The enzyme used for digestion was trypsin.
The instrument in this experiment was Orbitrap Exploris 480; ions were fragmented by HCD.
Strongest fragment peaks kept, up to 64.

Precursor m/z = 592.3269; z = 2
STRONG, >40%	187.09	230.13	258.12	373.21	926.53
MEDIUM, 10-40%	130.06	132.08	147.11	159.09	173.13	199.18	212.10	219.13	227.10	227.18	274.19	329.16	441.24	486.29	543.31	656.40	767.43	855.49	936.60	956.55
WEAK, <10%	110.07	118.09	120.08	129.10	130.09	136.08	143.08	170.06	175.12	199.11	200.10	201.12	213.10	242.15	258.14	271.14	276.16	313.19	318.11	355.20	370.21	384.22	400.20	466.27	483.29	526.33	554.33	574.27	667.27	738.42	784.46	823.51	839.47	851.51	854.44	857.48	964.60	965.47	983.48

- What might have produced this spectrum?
  * AWAAQLGLPEK (confidence 0.99)

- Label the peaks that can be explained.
  129.10 (y1-H2O), 130.09 (y1-NH3), 143.08 (internal AA), 147.11 (y1), 159.09 (imm(W)), 199.11 (internal PE-CO), 200.10 (internal AQ), 227.10 (internal PE), 230.13 (a2), 242.15 (internal QL), 258.12 (b2), 258.14 (y2-H2O), 271.14 (internal AAQ), 276.16 (y2), 313.19 (internal AQL), 329.16 (b3), 355.20 (y3-H2O), 370.21 (internal AQLG), 373.21 (y3), 384.22 (internal AAQL), 400.20 (b4), 486.29 (y4), 543.31 (y5), 656.40 (y6), 767.43 (y7-NH3), 784.46 (y7), 855.49 (y8), 926.53 (y9)

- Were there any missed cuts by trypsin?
  No site was missed.